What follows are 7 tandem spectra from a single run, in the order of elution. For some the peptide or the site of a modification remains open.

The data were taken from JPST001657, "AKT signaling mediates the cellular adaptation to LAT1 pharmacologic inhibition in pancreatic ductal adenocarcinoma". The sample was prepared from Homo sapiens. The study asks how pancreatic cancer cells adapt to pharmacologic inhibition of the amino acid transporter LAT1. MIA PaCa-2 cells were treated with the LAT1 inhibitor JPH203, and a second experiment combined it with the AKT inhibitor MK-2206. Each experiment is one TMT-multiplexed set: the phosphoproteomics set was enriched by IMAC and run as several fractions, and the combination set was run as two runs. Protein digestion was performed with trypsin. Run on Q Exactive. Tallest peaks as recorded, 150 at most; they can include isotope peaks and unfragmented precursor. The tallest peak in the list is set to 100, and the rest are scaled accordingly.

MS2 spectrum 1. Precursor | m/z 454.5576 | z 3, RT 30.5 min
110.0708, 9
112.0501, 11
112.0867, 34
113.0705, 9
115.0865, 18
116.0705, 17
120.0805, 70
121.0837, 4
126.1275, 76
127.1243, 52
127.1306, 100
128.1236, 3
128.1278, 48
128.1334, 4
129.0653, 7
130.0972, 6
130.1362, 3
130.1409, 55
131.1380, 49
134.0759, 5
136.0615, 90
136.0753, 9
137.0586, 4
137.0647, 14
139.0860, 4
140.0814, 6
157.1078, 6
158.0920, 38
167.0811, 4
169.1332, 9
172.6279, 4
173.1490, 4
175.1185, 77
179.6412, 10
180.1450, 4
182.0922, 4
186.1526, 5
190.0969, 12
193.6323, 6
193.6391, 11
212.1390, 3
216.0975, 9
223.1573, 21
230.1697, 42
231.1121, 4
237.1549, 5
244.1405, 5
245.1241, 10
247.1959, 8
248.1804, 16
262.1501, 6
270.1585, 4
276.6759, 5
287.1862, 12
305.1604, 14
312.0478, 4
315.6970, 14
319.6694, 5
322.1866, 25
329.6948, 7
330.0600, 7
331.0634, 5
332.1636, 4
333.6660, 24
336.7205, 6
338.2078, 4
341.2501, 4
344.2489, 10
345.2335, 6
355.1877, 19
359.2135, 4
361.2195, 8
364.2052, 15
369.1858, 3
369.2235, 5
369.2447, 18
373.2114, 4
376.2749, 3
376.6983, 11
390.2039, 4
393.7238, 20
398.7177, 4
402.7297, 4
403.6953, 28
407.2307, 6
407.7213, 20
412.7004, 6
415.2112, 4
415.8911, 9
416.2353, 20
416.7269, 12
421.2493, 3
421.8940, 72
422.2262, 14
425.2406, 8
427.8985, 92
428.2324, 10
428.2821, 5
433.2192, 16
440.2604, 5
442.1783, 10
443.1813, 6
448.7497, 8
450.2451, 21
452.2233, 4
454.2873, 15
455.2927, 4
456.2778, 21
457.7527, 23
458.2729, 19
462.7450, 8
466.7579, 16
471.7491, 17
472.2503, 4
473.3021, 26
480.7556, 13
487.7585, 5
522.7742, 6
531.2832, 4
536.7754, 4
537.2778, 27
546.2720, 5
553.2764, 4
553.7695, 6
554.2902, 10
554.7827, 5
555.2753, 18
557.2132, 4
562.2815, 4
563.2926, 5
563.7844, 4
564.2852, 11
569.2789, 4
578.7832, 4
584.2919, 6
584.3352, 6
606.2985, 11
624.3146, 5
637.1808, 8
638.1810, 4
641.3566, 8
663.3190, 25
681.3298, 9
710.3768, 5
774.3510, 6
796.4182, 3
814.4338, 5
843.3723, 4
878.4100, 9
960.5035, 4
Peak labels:
immonium R-NH3: 112.09
immonium F: 120.08
immonium F 13C: 121.08
reporter: 126.13
reporter: 127.12
reporter: 127.13
reporter: 128.12
reporter: 128.13
reporter: 128.13
reporter: 130.14
reporter: 130.14
reporter: 131.14
y1-H2O+: 157.11
y1-NH3+: 158.09
y1+: 175.12
b1++: 193.64
cleaved tag: 230.17
b2++: 237.15
y2-NH3+: 305.16
y2+: 322.19
b4++: 329.69
y6-H3PO4++: 332.16
b5-H3PO4++: 364.21
b6-H3PO4++: 407.72
precursor-H3PO4+++: 421.89
precursor-H3PO4+++ 13C: 422.23
y3-NH3+: 433.22
y3+: 450.25
b2-NH3+: 456.28
b7-H3PO4++: 471.75
b7-H3PO4++ 13C: 472.25
b2+: 473.30
y4+: 537.28
b3-NH3+: 584.34
y5-H3PO4+: 606.30
b4-NH3+: 641.36
y6-H3PO4+: 663.32
precursor++: 681.33
b6-H3PO4+: 814.43
y8-H3PO4+: 878.41
Peptide call: (+229.16)-RSQGS(+79.97)SQFR (prob. 98%)
PTMs: a TMT 6/10/11-plex tag on the N-terminus and phosphorylation on S5 | Measured neutral mass: 1360.651 Da

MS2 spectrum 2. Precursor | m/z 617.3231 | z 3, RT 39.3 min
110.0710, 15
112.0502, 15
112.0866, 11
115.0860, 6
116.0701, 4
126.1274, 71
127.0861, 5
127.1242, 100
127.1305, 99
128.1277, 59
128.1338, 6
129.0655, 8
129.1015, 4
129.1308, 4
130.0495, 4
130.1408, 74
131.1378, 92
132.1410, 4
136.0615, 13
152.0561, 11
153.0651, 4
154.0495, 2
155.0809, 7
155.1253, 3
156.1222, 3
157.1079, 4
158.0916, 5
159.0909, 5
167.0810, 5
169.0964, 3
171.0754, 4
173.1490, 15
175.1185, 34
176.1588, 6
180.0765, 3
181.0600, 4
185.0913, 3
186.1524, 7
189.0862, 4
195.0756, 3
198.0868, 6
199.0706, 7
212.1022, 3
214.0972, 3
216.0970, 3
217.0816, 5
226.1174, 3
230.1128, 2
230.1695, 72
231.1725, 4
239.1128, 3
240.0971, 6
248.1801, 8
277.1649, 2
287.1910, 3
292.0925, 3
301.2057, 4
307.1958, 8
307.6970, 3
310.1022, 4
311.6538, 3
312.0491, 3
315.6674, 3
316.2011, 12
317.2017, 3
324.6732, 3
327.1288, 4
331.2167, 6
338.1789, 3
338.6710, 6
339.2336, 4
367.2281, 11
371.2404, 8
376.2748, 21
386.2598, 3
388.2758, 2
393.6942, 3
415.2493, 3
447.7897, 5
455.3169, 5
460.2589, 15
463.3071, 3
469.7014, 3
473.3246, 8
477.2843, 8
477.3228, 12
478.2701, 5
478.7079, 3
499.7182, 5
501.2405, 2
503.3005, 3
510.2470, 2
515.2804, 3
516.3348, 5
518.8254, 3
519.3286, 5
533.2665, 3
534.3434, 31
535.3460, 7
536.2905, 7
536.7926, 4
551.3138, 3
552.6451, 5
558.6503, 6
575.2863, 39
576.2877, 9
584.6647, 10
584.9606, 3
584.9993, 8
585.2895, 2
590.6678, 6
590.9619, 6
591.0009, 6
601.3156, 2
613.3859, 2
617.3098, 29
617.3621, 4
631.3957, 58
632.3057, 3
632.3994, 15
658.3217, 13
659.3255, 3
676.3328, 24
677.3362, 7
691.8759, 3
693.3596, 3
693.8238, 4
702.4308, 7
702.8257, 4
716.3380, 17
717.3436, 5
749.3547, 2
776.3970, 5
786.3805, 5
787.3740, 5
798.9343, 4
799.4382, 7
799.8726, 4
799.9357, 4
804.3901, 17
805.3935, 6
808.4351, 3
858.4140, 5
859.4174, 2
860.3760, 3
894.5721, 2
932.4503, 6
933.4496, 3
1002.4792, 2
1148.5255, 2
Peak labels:
immonium R-NH3: 112.09
reporter: 126.13
reporter: 127.12
reporter: 127.13
reporter: 128.13
reporter: 128.13
reporter: 129.13
reporter: 130.14
reporter: 131.14
reporter 13C: 132.14
y1-H2O+: 157.11
y1-NH3+: 158.09
y1+: 175.12
cleaved tag: 230.17
cleaved tag 13C: 231.17
b1+: 287.19
y3+: 371.24
b2+: 415.25
y6-H3PO4++: 447.79
y8-H3PO4++: 518.83
precursor-H3PO4+++: 584.66
precursor-H3PO4+++ 13C: 585.00
b4+: 601.32
b5+: 716.34
b5+ 13C: 717.34
b6+: 787.37
b7+: 858.41
b7+ 13C: 859.42
y6-H3PO4+: 894.57
Peptide call: (+229.16)-GQEGDAAPK(+229.16)S(+79.97)PVR (prob. 90%)
PTMs: a TMT 6/10/11-plex tag on the N-terminus, a TMT 6/10/11-plex tag on K9 and phosphorylation on S10 | Measured neutral mass: 1848.947 Da

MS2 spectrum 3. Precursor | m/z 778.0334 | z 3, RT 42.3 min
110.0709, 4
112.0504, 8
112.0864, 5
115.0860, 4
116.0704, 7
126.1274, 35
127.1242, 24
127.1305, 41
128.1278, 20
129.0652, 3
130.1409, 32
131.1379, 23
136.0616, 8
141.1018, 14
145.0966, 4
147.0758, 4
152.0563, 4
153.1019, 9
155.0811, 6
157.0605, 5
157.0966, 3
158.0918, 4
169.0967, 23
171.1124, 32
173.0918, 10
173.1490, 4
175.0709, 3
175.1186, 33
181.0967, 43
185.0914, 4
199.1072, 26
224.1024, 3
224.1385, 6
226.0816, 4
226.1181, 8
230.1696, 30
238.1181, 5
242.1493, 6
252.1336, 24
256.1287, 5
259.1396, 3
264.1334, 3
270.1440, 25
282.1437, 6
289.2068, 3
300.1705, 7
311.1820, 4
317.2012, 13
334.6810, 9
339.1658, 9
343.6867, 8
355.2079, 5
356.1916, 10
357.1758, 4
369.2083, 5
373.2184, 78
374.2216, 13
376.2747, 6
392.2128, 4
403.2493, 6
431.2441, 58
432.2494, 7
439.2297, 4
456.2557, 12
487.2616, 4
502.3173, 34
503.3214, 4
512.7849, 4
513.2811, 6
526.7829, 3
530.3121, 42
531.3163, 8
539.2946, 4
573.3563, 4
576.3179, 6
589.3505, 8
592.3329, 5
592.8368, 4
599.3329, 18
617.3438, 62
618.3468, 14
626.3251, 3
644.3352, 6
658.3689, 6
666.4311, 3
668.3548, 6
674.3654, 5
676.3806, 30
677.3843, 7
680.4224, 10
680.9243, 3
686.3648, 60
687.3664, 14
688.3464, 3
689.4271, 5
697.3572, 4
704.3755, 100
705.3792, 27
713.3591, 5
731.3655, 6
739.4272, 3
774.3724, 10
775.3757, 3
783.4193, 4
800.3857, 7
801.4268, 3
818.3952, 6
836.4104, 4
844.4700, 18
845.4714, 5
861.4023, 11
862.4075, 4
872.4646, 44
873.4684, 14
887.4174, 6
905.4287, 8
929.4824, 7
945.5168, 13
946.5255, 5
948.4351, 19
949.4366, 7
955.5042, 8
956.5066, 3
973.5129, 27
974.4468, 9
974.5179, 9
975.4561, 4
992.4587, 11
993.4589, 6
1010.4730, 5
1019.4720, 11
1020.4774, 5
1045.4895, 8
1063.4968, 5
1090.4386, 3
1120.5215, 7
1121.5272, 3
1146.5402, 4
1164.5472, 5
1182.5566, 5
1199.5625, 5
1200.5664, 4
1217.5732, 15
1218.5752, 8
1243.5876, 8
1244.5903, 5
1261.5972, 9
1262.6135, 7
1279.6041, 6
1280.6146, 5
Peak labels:
immonium R-NH3: 112.09
reporter: 126.13
reporter: 127.12
reporter: 127.13
reporter: 128.13
reporter: 130.14
reporter: 131.14
internal PA-CO: 141.10
internal AT-CO: 145.10
internal SS-CO: 147.08
internal AT-H2O: 155.08
internal SS-H2O: 157.06
internal SP-CO: 157.10
y1-NH3+: 158.09
internal PA: 169.10
internal TP-CO: 171.11
internal AT: 173.09
internal SS: 175.07
y1+: 175.12
internal TP-H2O: 181.10
internal SP: 185.09
internal TP: 199.11
cleaved tag: 230.17
internal SPA-H2O: 238.12
internal PAT-H2O: 252.13
internal SPA: 256.13
y2-NH3+: 259.14
internal PAT: 270.14
a1+: 289.21
b1+: 317.20
y3-H2O+: 355.21
y3-NH3+: 356.19
internal SPAT: 357.18
y3+: 373.22
y3+ 13C: 374.22
a2+: 403.25
b2+: 431.24
b2+ 13C: 432.25
y4-H3PO4+: 456.26
a3+: 502.32
a3+ 13C: 503.32
b3-NH3+: 513.28
b3+: 530.31
b3+ 13C: 531.32
a4+: 589.35
b4-H2O+: 599.33
b4+: 617.34
b4+ 13C: 618.35
y6-H3PO4+: 644.34
a5+: 676.38
a5+ 13C: 677.38
b5-H2O+: 686.36
b5-H2O+ 13C: 687.37
b5+: 704.38
b5+ 13C: 705.38
y7-H3PO4+: 731.37
b6-H2O+: 783.42
b6+: 801.43
y8-H3PO4+: 818.40
a7+: 844.47
a7+ 13C: 845.47
b7+: 872.46
b7+ 13C: 873.47
y9-H3PO4+: 905.43
a8+: 945.52
a8+ 13C: 946.53
b8-H2O+: 955.50
b8-H2O+ 13C: 956.51
b8+: 973.51
b8+ 13C: 974.52
y10-H3PO4+: 992.46
y10-H3PO4+ 13C: 993.46
y11-H3PO4+: 1063.50
y10+: 1090.44
y12-H3PO4+: 1164.55
y13-H3PO4+: 1261.60
Peptide call: (+229.16)-SNVSSPATPTASSSSSTT(+79.97)PTR (prob. 90%)
PTMs: a TMT 6/10/11-plex tag on the N-terminus and phosphorylation on T18 | Measured neutral mass: 2331.078 Da

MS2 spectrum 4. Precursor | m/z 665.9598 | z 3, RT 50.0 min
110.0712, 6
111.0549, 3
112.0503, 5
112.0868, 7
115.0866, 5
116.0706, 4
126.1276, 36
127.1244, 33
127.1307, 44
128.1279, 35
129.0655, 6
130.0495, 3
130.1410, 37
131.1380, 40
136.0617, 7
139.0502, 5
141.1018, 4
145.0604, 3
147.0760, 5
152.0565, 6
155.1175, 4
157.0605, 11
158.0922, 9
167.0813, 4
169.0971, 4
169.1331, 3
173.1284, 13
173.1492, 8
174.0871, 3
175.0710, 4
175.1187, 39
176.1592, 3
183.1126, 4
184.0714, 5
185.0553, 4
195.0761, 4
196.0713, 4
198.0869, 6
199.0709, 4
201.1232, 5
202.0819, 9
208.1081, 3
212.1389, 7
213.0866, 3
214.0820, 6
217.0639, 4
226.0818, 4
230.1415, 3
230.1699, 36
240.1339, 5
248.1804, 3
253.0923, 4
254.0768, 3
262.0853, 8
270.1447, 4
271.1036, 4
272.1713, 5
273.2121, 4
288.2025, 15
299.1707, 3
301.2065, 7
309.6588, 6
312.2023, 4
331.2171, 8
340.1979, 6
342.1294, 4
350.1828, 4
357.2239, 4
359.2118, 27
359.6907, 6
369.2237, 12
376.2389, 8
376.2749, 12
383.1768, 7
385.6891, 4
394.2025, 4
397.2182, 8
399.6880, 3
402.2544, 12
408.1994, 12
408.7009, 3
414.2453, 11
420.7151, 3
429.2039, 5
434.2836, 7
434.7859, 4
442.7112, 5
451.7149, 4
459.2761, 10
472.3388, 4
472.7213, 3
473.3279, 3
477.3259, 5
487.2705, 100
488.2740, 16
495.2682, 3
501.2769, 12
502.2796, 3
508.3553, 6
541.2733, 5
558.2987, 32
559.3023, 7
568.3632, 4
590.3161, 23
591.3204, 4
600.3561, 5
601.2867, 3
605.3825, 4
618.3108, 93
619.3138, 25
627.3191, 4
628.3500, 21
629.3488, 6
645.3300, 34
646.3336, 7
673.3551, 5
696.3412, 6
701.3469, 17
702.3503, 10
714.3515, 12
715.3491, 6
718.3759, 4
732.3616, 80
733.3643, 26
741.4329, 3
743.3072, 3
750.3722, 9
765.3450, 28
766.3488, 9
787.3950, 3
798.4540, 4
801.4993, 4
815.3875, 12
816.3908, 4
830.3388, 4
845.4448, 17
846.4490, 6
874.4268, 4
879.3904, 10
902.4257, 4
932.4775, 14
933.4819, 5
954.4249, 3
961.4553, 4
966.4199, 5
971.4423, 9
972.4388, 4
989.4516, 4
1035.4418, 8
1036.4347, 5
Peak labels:
immonium R-NH3: 112.09
reporter: 126.13
reporter: 127.12
reporter: 127.13
reporter: 128.13
reporter: 130.14
reporter: 131.14
internal SG: 145.06
internal SS-CO: 147.08
internal SS-H2O: 157.06
y1-NH3+: 158.09
internal SI-CO: 173.13
internal NS-CO: 174.09
internal SS: 175.07
y1+: 175.12
internal SI-H2O: 183.11
internal NS-H2O: 184.07
internal SI: 201.12
internal NS: 202.08
cleaved tag: 230.17
internal M(+15.99)N: 262.09
y2+: 288.20
a1+: 331.22
y3-H3PO4+: 357.22
b1+: 359.21
y4-H3PO4+: 414.25
a2+: 459.28
b2+: 487.27
b2+ 13C: 488.27
y5-H3PO4+: 501.28
y5-H3PO4+ 13C: 502.28
y6-H3PO4+: 558.30
y6-H3PO4+ 13C: 559.30
a3+: 590.32
a3+ 13C: 591.32
b3-NH3+: 601.29
b3+: 618.31
b3+ 13C: 619.31
y7-H3PO4+: 645.33
y7-H3PO4+ 13C: 646.33
b4-CH4SO+: 701.35
b4-CH4SO+ 13C: 702.35
y8-H3PO4+: 732.36
y8-H3PO4+ 13C: 733.36
y7+: 743.31
b4+: 765.35
b4+ 13C: 766.35
b5-CH4SO+: 815.39
b5-CH4SO+ 13C: 816.39
y8+: 830.34
y9-H3PO4+: 845.44
y9-H3PO4+ 13C: 846.45
b5+: 879.39
b6-CH4SO+: 902.43
y10-H3PO4+: 932.48
y10-H3PO4+ 13C: 933.48
b6+: 966.42
b7-CH4SO+: 989.45
b7-H2O+: 1035.44
Peptide call: (+229.16)-EQMM(+15.99)NSSISSGSGS(+79.97)LR (prob. 95%)
PTMs: a TMT 6/10/11-plex tag on the N-terminus, oxidation on M4 and phosphorylation on S14 | Measured neutral mass: 1994.858 Da

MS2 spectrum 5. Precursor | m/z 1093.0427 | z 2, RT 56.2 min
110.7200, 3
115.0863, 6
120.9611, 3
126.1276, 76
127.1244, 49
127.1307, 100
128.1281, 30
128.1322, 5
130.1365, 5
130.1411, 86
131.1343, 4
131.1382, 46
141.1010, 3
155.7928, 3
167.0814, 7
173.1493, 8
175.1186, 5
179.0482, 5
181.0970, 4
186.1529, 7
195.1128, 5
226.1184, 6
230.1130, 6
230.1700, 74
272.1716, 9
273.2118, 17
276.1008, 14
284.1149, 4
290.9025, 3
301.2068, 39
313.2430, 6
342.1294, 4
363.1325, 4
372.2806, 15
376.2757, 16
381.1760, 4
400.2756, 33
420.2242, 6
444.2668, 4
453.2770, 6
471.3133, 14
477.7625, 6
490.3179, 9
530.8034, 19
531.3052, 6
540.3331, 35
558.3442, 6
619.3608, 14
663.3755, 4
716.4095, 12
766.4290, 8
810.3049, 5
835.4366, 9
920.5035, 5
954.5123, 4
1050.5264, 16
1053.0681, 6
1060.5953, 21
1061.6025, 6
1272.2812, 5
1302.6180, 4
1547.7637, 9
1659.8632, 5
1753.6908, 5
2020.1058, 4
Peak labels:
reporter: 126.13
reporter: 127.12
reporter: 127.13
reporter: 128.13
reporter: 128.13
reporter: 130.14
reporter: 130.14
reporter: 131.13
reporter: 131.14
internal QT: 230.11
cleaved tag: 230.17
a1+: 273.21
b1+: 301.21
a2+: 372.28
y1+: 376.28
b2+: 400.28
b3+: 471.31
y2+: 490.32
b4-H3PO4+: 540.33
y3+: 619.36
b6-H3PO4+: 766.43
y5+: 835.44
y7+: 1050.53
y12+: 1547.76
Peptide call: (+229.16)-AVAS(+79.97)PEATVSQTDENK(+229.16) (prob. 95%)
PTMs: a TMT 6/10/11-plex tag on the N-terminus, phosphorylation on S4 and a TMT 6/10/11-plex tag on K16 | Measured neutral mass: 2184.071 Da

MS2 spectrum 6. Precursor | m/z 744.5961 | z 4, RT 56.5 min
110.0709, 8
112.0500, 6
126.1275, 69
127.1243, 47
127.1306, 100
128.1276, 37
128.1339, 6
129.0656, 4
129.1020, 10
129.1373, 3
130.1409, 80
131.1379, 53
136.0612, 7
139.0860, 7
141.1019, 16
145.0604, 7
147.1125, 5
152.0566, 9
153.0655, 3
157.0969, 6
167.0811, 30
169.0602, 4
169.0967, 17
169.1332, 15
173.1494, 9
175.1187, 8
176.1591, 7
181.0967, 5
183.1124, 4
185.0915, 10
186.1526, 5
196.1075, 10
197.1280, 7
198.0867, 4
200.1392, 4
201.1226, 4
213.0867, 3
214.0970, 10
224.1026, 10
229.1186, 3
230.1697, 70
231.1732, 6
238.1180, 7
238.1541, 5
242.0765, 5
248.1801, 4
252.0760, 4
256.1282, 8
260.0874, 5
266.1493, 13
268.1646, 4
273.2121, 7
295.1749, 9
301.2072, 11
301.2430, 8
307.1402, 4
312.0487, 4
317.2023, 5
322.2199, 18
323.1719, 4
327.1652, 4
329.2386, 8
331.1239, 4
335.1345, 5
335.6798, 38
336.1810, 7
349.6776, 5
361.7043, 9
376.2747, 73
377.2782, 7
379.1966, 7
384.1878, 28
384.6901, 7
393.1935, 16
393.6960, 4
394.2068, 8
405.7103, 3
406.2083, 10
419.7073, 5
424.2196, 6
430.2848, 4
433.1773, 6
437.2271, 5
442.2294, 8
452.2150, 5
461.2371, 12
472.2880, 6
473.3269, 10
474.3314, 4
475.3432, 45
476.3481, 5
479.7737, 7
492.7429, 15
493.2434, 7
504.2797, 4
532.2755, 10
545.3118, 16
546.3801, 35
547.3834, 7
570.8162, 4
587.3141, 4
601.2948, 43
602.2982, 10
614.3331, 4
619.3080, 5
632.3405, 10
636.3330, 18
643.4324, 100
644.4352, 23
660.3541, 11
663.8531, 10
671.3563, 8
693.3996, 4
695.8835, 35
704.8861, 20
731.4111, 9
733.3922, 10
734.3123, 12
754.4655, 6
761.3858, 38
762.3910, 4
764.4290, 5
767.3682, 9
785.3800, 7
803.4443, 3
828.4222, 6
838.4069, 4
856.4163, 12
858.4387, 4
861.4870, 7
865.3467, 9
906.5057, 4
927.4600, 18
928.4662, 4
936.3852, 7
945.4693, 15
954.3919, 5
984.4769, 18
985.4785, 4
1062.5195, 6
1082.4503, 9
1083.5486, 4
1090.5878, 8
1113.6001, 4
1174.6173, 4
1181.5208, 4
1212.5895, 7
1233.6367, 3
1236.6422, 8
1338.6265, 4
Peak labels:
reporter: 126.13
reporter: 127.12
reporter: 127.13
reporter: 128.13
reporter: 128.13
reporter: 129.14
reporter: 130.14
reporter: 131.14
cleaved tag: 230.17
cleaved tag 13C: 231.17
internal PSA-H2O: 238.12
internal GSD-H2O: 242.08
internal PSA: 256.13
internal GSD: 260.09
internal PVA: 268.16
a1+: 273.21
b1+: 301.21
y4++: 322.22
internal AGSD: 331.12
y1+: 376.27
y1+ 13C: 377.28
internal PSAQ: 384.19
b2+: 461.24
y2+: 475.34
y2+ 13C: 476.35
a3+: 504.28
b3+: 532.28
y3+: 546.38
y3+ 13C: 547.38
b4-H3PO4+: 601.29
b4-H3PO4+ 13C: 602.30
y11-H2O++: 614.33
y4+: 643.43
y4+ 13C: 644.44
y5-NH3+: 754.47
b6-H3PO4+: 785.38
b7-H3PO4+: 856.42
b6-H2O+: 865.35
b7-H2O+: 936.39
b7+: 954.39
b8-H3PO4+: 984.48
b8-H3PO4+ 13C: 985.48
b8+: 1082.45
b9-H3PO4+: 1083.55
y10+: 1174.62
b9+: 1181.52
b10-H3PO4+: 1212.59
Peptide call: (+229.16)-AC(+57.02)AS(+79.97)PSAQVEGS(+79.97)PVAGSDGSQPAVK(+229.16) (prob. 80%); alternatively (+229.16)-AC(+57.02)AS(+79.97)PSAQVEGSPVAGS(+79.97)DGSQPAVK(+229.16) (prob. 10%)
Measured neutral mass: 2974.355 Da

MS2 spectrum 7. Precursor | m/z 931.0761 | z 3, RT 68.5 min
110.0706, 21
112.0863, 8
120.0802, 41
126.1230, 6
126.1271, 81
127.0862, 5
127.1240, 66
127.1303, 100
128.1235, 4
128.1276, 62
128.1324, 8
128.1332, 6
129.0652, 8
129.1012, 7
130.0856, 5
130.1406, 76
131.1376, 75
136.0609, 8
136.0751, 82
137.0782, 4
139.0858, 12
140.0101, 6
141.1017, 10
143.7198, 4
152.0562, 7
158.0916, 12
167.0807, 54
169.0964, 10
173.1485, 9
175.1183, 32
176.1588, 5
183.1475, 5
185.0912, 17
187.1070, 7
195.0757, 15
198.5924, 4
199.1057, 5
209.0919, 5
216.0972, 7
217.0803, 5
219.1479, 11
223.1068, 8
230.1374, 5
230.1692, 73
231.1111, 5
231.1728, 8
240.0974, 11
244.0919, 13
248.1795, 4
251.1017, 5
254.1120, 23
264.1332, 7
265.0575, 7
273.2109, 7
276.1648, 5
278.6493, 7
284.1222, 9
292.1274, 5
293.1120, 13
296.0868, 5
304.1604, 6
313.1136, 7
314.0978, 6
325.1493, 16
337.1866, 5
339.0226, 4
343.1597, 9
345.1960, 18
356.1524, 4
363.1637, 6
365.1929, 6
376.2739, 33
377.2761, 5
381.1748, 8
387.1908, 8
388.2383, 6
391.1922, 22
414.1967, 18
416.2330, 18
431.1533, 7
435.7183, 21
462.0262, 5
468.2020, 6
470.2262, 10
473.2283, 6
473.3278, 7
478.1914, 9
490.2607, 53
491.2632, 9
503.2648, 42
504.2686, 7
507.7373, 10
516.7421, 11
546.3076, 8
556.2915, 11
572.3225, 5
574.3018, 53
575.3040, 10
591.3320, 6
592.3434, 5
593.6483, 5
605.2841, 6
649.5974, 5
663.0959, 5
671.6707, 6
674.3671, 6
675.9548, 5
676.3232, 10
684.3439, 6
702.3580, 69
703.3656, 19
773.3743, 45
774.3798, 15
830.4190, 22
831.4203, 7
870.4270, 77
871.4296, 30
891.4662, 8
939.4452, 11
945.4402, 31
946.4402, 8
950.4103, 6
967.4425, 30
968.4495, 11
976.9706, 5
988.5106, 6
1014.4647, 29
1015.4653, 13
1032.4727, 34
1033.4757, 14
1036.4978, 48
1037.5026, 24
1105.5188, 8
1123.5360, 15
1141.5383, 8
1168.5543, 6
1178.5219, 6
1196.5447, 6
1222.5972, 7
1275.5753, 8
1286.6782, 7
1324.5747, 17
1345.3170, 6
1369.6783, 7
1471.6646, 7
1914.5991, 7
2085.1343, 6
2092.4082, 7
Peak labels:
immonium R-NH3: 112.09
immonium F: 120.08
reporter: 126.12
reporter: 126.13
reporter: 127.12
reporter: 127.13
reporter: 128.12
reporter: 128.13
reporter: 128.13
reporter: 128.13
reporter: 130.14
reporter: 131.14
immonium Y: 136.08
immonium Y 13C: 137.08
internal PA-CO: 141.10
y1-NH3+: 158.09
internal SP-H2O: 167.08
internal PA: 169.10
y1+: 175.12
internal SP: 185.09
internal VS: 187.11
internal QD-CO: 216.10
internal SE: 217.08
internal SY-CO: 223.11
cleaved tag: 230.17
cleaved tag 13C: 231.17
internal QD: 244.09
internal SY: 251.10
internal PS(+79.97): 265.06
internal PAD: 284.12
internal YE: 293.11
y2+: 304.16
b1+: 345.20
internal PPAD: 381.17
y7++: 387.19
a2+: 388.24
y3+: 391.19
b2+: 416.23
y8++: 435.72
y9-H3PO4++: 470.23
y4+: 490.26
y4+ 13C: 491.26
b3+: 503.26
b3+ 13C: 504.27
a4+: 546.31
b4-H2O+: 556.29
b4+: 574.30
b4+ 13C: 575.30
y5+: 605.28
a5+: 674.37
y6+: 676.32
b5-H2O+: 684.34
b5+: 702.36
b5+ 13C: 703.37
y7+: 773.37
y7+ 13C: 774.38
b6+: 830.42
b6+ 13C: 831.42
y8+: 870.43
y8+ 13C: 871.43
y9-H3PO4+: 939.45
b7+: 945.44
b7+ 13C: 946.44
b8-H2O+: 1014.46
b8-H2O+ 13C: 1015.47
b8+: 1032.47
b8+ 13C: 1033.48
y10-H3PO4+: 1036.50
y10-H3PO4+ 13C: 1037.50
y11-H3PO4+: 1123.54
b9-NH3+: 1178.52
y12-H3PO4+: 1222.60
b10+: 1324.57
y13-H3PO4+: 1369.68
Peptide call: (+229.16)-DASAQQDSYEFVSPS(+79.97)PPADVSER (prob. 90%)
PTMs: a TMT 6/10/11-plex tag on the N-terminus and phosphorylation on S15 | Measured neutral mass: 2790.206 Da